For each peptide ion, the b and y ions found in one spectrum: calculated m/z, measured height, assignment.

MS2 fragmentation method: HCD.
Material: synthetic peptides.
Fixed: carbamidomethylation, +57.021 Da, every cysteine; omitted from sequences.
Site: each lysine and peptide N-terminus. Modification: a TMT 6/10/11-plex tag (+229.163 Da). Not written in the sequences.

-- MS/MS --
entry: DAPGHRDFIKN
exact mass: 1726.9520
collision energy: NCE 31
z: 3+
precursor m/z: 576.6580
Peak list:
345.197 75 <b(1)>,
416.234 25 <b(2)>,
432.238 50 <b(6)^2+>,
489.751 50 <b(7)^2+>,
570.308 25 <b(4)>,
656.870 25 <y(9)^2+>,
692.388 100 <y(10)^2+>,
865.498 25 <y(5)>

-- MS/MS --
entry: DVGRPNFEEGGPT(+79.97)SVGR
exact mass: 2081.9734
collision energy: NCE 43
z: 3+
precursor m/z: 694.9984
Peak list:
175.119 100 <y(1)>,
232.140 20 <y(2)>,
329.198 16 <b(4)^2+>,
331.209 19 <y(3)>,
345.197 81 <b(1)>,
418.241 29 <y(4)>,
434.746 6 <b(6)^2+>,
444.266 34 <b(2)>,
501.287 35 <b(3)>,
508.280 6 <b(7)^2+>,
572.801 26 <b(8)^2+>,
637.322 18 <b(9)^2+>,
657.388 6 <b(4)>,
665.833 36 <b(10)^2+>,
694.344 81 <b(11)^2+>,
742.870 8 <b(12)^2+>,
754.441 5 <b(5)>

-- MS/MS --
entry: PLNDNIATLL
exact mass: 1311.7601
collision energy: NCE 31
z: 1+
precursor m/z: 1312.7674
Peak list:
327.223 2 <b(1)>,
440.307 28 <b(2)>,
554.350 21 <b(3)>,
669.377 100 <b(4)>,
783.420 79 <b(5)>,
896.504 72 <b(6)>,
967.541 63 <b(7)>,
1068.589 46 <b(8)>,
1181.673 27 <b(9)>

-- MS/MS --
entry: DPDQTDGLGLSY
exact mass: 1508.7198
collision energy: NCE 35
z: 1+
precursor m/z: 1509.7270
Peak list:
269.113 2 <y(2)>,
345.197 100 <b(1)>,
442.250 4 <b(2)>,
557.277 70 <b(3)>,
685.335 13 <b(4)>,
786.383 4 <b(5)>,
901.410 23 <b(6)>,
958.432 13 <b(7)>,
1071.516 4 <b(8)>,
1128.537 6 <b(9)>

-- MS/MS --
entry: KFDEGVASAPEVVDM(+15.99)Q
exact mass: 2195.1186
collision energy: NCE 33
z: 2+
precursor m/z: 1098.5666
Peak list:
147.076 3 <y(1)>,
294.112 13 <y(2)>,
409.139 12 <y(3)>,
508.207 8 <y(4)>,
587.428 14 <b(1)>,
607.276 4 <y(5)>,
646.866 42 <b(8)^2+>,
682.385 76 <b(9)^2+>,
730.911 8 <b(10)^2+>,
734.497 5 <b(2)>,
795.432 100 <b(11)^2+>,
833.371 26 <y(7)>,
844.967 65 <b(12)^2+>,
849.523 34 <b(3)>,
894.501 24 <b(13)^2+>,
904.408 3 <y(8)>,
952.014 53 <b(14)^2+>,
978.566 11 <b(4)>,
1025.532 7 <b(15)^2+>,
1035.588 9 <b(5)>,
1134.656 25 <b(6)>,
1205.693 25 <b(7)>,
1292.725 29 <b(8)>,
1363.762 60 <b(9)>,
1589.858 8 <b(11)>,
1688.926 5 <b(12)>,
1787.994 2 <b(13)>